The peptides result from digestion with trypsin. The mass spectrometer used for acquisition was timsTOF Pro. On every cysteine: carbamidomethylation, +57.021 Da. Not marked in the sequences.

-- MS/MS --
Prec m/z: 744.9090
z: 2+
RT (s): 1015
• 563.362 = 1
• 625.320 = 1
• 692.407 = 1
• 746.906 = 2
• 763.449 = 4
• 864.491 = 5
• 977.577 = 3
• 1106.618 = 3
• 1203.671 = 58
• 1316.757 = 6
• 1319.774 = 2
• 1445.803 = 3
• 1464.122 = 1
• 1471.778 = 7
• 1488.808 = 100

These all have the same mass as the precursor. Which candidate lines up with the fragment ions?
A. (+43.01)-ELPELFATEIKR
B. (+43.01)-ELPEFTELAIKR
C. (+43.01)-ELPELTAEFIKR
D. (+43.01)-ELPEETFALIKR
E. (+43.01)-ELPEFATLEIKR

(+43.01)-ELPELTAEFIKR, listed as C. Matching b and y ions: 6 for A, 4 for B, 9 for C, 4 for D and 4 for E.

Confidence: 90%
Ion assignments:
  563.362 y4
  625.320 b5
  692.407 y5
  763.449 y6
  864.491 y7
  977.577 y8
  1106.618 y9
  1203.671 y10
  1316.757 y11
  1488.808 precursor